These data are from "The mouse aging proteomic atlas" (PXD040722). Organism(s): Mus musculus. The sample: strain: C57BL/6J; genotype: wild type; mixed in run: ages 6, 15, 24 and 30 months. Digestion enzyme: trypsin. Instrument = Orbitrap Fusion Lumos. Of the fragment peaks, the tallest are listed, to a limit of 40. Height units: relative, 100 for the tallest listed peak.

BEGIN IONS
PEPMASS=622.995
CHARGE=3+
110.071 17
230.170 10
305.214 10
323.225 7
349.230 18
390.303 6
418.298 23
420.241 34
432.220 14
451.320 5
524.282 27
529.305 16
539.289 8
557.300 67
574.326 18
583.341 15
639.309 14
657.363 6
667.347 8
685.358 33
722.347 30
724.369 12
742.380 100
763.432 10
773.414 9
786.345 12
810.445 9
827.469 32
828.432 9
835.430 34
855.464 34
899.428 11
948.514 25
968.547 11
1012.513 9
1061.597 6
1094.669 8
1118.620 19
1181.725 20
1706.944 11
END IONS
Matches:
* [+304.2071]-N[+0.9840]HQGLLLM[+15.9949]DTTFR | 99%
Elemental formula: C75[13C]7H132N20[15N]2O25S | Calculated mass: 1865.9630 Da | Bonds covered: 9 of 12 | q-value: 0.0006 | Measured neutral mass: 1865.963 Da
Marked peaks:
* 524.282 = y4
* 639.309 = y5 +D
* 786.345 = y6 +M[+15.9949]
* 899.428 = y7 +L
* 1012.513 = y8 +L
* 724.369 = y12++
* 420.241 = b1 +[+304.2071]-N[+0.9840]
* 557.300 = b2 +H
* 685.358 = b3 +Q
* 742.380 = b4 +G
* 855.464 = b5 +L
* 968.547 = b6 +L
* 722.347 = y6-CH4SO
* 835.430 = y7-CH4SO
* 948.514 = y8-CH4SO
* 1061.597 = y9-CH4SO
* 1118.620 = y10-CH4SO
* 539.289 = b2-H2O
* 667.347 = b3-H2O
* 529.305 = a2
* 657.363 = a3
* 827.469 = a5
* 110.071 = imm(H)
* 305.214 = cleaved tag